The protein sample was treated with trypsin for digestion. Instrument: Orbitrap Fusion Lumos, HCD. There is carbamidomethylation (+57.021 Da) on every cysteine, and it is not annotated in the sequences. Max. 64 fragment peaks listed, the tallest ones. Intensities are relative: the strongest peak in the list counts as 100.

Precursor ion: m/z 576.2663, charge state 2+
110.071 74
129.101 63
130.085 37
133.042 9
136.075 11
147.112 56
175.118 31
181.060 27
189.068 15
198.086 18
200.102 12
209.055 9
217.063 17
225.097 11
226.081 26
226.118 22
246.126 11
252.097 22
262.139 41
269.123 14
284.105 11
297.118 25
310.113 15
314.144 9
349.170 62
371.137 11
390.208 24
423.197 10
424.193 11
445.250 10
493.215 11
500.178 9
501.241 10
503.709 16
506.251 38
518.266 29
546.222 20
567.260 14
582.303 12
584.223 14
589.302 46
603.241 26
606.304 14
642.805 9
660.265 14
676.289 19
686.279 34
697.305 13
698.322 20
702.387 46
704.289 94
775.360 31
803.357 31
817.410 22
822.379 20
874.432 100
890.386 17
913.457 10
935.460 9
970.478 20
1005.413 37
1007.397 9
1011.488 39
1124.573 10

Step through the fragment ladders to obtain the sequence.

A precursor at m/z 576.2663 with charge 2+ means a neutral mass of 1150.518 Da.

We read the y series from the C-terminus, starting from water plus a proton (19.018):
y1 147.112: +128.094 = K
y2 262.139: +115.027 = D
y3 349.170: +87.031 = S
y ion 606.304: +257.134 = possibly A + W, or E + K, or R + T
y ion 822.379: +216.075 = possibly D + T, or E + S
y ion 935.460: +113.081 = L/I
Mass difference, last y ion to MH+: 216.07 = possibly D + T, or E + S

b series, N-terminal end first, starting from the mass of a proton (1.007):
b2 217.063: +216.056 = possibly D + T, or E + S
b ion 546.222: +329.159 = unidentified residues
b ion 603.241: +57.019 = G
b ion 704.289: +101.048 = T
b ion 803.357: +99.068 = V
b ion 890.386: +87.029 = S
b ion 1005.413: +115.027 = D
What remains between the final b ion and the whole peptide (MH+, less water)? 128.10 = K

Sequence with mass gaps: <216.056>L<216.075>GTVSDK. Each L may be isoleucine.

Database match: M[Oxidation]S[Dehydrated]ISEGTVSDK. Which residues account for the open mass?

M[Oxidation]S[Dehydrated] accounts for the 216.056 gap (calc. 216.057).
SE accounts for the 216.075 gap (calc. 216.075).
Peptide mass: 1150.518 Da (calculated).

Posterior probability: 90%
Fragment matches: y1-H2O at 129.101 | y1-NH3 at 130.085 | y1 at 147.112 | a2 at 189.068 | b2 at 217.063 | y2 at 262.139 | y3 at 349.170 | b5 at 546.222 | p-H2O^2+ at 567.260 | b6 at 603.241 | y6 at 606.304 | a7 at 676.289 | b7-H2O at 686.279 | b7 at 704.289 | a8 at 775.360 | b8 at 803.357 | y8 at 822.379 | b9 at 890.386 | y9 at 935.460 | b10 at 1005.413